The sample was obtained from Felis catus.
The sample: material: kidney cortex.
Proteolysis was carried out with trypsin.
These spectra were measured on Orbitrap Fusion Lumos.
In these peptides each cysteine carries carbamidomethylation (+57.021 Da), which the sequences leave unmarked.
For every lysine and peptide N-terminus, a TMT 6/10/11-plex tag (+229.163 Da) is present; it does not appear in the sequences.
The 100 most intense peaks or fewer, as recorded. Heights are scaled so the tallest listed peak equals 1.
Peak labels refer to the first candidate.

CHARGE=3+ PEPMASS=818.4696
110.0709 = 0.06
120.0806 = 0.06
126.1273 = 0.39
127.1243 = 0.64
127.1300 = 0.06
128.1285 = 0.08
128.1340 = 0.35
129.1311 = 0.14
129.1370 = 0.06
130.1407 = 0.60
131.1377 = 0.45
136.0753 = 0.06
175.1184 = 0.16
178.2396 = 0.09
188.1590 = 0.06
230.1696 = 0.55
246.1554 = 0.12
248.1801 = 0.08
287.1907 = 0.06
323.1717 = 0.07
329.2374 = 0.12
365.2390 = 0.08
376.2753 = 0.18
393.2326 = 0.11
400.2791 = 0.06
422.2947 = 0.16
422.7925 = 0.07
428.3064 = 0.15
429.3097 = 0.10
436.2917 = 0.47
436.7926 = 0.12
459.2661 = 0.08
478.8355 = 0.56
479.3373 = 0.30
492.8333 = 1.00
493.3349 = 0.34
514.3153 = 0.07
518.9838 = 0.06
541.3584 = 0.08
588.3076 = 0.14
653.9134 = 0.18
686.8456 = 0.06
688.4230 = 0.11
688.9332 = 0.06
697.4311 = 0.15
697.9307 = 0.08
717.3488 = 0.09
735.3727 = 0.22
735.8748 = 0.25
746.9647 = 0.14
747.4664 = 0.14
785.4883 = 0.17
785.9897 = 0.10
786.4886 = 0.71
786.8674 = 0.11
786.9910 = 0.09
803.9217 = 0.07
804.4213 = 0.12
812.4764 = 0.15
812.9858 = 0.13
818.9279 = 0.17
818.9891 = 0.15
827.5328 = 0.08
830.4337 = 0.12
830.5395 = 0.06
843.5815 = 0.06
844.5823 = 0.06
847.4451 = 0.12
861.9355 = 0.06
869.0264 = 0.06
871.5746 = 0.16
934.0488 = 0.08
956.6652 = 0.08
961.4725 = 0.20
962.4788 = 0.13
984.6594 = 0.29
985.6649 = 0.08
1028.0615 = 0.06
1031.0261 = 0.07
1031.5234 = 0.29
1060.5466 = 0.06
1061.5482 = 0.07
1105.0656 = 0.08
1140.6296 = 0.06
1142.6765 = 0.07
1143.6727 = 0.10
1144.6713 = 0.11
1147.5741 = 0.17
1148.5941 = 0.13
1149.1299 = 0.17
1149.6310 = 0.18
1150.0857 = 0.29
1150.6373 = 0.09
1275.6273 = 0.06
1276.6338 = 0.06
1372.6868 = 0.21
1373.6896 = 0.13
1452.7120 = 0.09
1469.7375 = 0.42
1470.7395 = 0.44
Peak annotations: [(175.1184, "y1"), (246.1554, "y2"), (459.2661, "y4"), (588.3076, "y5"), (717.3488, "y6"), (830.4337, "y7"), (961.4725, "y8"), (1060.5466, "y9"), (1147.5741, "y10"), (1275.6273, "y11"), (1372.6868, "y12"), (686.8456, "y12^2"), (1469.7375, "y13"), (735.3727, "y13^2"), (287.1907, "b1"), (400.2791, "b2"), (514.3153, "b3"), (871.5746, "b4"), (436.2917, "b4^2"), (984.6594, "b5"), (492.8333, "b5^2"), (541.3584, "b6^2"), (653.9134, "b8^2"), (697.4311, "b9^2"), (746.9647, "b10^2"), (812.4764, "b11^2"), (869.0264, "b12^2"), (1452.7120, "y13-NH3"), (688.4230, "b9-H2O^2"), (843.5815, "a4"), (956.6652, "a5"), (323.1717, "internal PPQ"), (230.1696, "intact tag"), (126.1273, "reporter ion"), (127.1243, "reporter ion"), (127.1300, "reporter ion"), (128.1285, "reporter ion"), (128.1340, "reporter ion"), (129.1311, "reporter ion"), (129.1370, "reporter ion"), (130.1407, "reporter ion"), (131.1377, "reporter ion"), (436.7926, "b4^2 isotope"), (493.3349, "b5^2 isotope"), (697.9307, "b9^2 isotope"), (735.8748, "y13^2 isotope"), (747.4664, "b10^2 isotope"), (844.5823, "a4 isotope"), (962.4788, "y8 isotope"), (985.6649, "b5 isotope"), (1061.5482, "y9 isotope"), (1276.6338, "y11 isotope"), (1373.6896, "y12 isotope"), (1470.7395, "y13 isotope")]
Peptide matches:
  GINKLPPQSVMIEEVNAR 0.99
Mods: only the fixed ones
Elemental formula: C102[13C]8H187N27[15N]2O31S
Calculated monoisotopic mass: 2452.3878 Da
Mass error: -0.3 ppm
Backbone bonds with an ion: 16 of 17
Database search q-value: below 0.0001
From protein: Dimethylaniline monooxygenase [N-oxide-forming] (FMO1, A0ABI7WAA9)
Protein positions: 395-412
Neutral mass: 2452.387 Da
Stretches of unproven order: V15-N16